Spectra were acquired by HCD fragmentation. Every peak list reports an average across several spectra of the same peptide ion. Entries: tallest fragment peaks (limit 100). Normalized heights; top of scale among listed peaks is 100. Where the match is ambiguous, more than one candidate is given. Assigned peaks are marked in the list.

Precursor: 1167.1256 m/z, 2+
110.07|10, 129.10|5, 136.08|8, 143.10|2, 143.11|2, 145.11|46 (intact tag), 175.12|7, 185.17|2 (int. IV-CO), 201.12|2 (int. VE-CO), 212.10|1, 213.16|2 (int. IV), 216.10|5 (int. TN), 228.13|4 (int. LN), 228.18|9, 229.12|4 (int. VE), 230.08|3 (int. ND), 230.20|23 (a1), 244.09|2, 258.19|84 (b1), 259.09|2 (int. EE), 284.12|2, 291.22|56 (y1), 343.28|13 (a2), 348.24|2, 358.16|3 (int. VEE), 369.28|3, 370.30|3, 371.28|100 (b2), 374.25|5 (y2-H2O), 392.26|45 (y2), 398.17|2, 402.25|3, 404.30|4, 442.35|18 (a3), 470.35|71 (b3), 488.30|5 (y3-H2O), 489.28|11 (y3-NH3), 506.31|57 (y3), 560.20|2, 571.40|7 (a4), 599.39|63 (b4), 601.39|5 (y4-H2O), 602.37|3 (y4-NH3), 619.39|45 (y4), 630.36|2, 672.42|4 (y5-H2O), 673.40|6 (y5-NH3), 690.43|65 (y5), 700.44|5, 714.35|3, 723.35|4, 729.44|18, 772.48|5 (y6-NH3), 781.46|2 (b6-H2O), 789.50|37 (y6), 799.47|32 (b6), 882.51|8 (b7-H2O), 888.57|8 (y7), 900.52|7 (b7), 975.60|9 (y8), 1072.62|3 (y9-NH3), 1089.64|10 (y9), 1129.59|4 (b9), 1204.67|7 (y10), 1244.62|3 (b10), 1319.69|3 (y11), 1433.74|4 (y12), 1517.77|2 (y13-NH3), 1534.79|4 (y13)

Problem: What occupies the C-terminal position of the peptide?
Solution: K, lysine.

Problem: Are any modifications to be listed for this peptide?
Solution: Yes, it carries an iTRAQ 4-plex tag on the N-terminus and an iTRAQ 4-plex tag on K19.

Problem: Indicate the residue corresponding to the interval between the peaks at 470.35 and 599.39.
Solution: Spacing 129.04 -> glutamate (E), residue mass 129.04.

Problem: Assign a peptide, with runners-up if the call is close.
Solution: {"[+144.1021]-LIVEEATNDDNSVVALNTK[+144.1021]": "99%"}

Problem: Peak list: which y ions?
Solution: y1, y2, y3, y4, y5, y6, y7, y8, y9, y10, y11, y12 and y13.

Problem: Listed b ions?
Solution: b1, b2, b3, b4, b6, b7, b9 and b10.